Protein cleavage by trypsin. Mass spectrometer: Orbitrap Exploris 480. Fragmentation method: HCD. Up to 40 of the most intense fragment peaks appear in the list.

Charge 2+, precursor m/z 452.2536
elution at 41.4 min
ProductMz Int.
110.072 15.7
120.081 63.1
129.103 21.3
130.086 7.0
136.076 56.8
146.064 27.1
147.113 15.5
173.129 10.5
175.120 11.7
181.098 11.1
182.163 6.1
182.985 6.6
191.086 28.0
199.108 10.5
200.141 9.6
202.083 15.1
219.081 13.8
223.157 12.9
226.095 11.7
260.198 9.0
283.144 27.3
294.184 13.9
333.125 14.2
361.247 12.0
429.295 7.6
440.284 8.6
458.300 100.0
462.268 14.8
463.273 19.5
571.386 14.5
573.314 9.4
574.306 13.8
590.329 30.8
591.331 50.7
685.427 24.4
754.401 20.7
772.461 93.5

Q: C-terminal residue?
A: Lysine, i.e. K.

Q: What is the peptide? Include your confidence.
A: {"MSNIPTIK": "99%"}

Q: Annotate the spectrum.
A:
ion	m/z
y1	147.113
y2	260.198
y3	361.247
y4	458.300
y5	571.386
y6	685.427
y7	772.461
b2	219.081
b3	333.125
y1-H2O	129.103
y1-NH3	130.086
a2	191.086
int(PT-H2O)	181.098
int(PT)	199.108
int(SN)	202.083

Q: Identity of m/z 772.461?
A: The signal at m/z 772.461 is annotated y7: the last 7 residues (SNIPTIK), charge 1+.

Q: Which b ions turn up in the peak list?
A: b2 and b3.

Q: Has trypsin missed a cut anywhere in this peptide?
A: There are none.